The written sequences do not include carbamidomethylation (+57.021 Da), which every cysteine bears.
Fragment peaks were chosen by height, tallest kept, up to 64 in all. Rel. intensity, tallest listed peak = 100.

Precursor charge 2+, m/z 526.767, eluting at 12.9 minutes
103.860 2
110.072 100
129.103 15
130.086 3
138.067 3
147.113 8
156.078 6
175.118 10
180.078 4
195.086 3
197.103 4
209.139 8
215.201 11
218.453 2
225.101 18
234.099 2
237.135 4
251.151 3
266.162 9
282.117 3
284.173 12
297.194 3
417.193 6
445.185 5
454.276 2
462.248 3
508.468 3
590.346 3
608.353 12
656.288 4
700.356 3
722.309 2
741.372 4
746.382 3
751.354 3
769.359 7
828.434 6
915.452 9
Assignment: HSGYPGGLHK - almost certain, 99%
Modifications: none | Molecular formula: C47H69N15O13 | Share of listed intensity explained: 74% | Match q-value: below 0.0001 | Organism: Mycobacterium tuberculosis | Precursor neutral mass: 1051.519 Da | Stretches of unproven order: P5-G6
Explained peaks: 110.072 [imm H] | 129.103 [y1-H2O] | 130.086 [y1-NH3] | 147.113 [y1] | 197.103 [a2] | 225.101 [b2] | 251.151 [int. LH] | 266.162 [y2-H2O] | 282.117 [b3] | 284.173 [y2] | 445.185 [b4] | 454.276 [y4] | 462.248 [int. PGGLH] | 608.353 [y6] | 656.288 [b7] | 741.372 [a8] | 751.354 [b8-H2O] | 769.359 [b8] | 828.434 [y8] | 915.452 [y9]

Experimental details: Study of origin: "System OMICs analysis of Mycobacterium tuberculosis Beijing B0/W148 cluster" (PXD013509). The sample is from Mycobacterium tuberculosis. Experimental condition: material: cells; medium: Middlebrook 7H9 with OADC; extract: whole-cell lysate, in-gel trypsin digest. Digestion protease: trypsin. Data were collected on Q Exactive.